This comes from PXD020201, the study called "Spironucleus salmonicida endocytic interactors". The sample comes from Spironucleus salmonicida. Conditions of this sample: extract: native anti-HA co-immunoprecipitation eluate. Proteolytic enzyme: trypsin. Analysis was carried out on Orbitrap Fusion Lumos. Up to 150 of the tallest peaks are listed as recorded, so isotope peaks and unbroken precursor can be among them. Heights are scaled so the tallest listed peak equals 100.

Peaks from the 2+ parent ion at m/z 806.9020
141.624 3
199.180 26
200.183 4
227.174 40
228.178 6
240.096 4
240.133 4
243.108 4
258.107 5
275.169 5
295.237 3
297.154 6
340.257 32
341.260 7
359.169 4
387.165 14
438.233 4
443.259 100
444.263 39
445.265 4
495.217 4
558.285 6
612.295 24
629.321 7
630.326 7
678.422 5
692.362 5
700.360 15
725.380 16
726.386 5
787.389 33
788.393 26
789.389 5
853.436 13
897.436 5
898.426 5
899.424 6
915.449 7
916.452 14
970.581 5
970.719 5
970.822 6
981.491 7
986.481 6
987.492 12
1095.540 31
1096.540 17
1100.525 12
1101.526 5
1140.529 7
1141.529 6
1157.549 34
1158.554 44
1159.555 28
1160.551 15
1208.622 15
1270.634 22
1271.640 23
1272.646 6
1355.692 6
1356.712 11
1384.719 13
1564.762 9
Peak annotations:
- 1158.554: b10-H2O isotope
- 1157.549: b10-H2O
- 1095.540: y10
- 1159.555: b10-H2O 2nd isotope
- 612.295: y6
- 1096.540: y10 isotope
- 725.380: y7
- 1208.622: y11
- 1160.551: b10-H2O 3rd isotope
- 387.165: b3-H2O
- 853.436: y8
- 981.491: y9
- 1355.692: y12
- 258.107: b2
- 726.386: y7 isotope
- 438.233: y4
- 240.096: b2-H2O
Suggested sequence: EQFLNQQISSFSGK 99%
Formula: C71H109N19O24; Theoretical neutral mass: 1611.7893 Da; Precursor mass error: +0.1 ppm; Intensity explained: 33%; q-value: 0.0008; Source protein: Intraflagellar transport protein 57 (SS50377_18650, V6LDQ8); Location: 258-271; Species: Spironucleus salmonicida; Measured neutral mass: 1611.789 Da; Residues whose order the peaks leave open: E1-Q2, F11-K14
Probable co-eluting peptide: LILLGNAQSAADPAQK [z=2] - b2 227.174, y2 275.169, b3 340.257, y4 443.259, y5 558.285, y6 629.321, y7 700.360, y8 787.389, y9 915.449, y10 986.481, y11 1100.525, y13 1270.634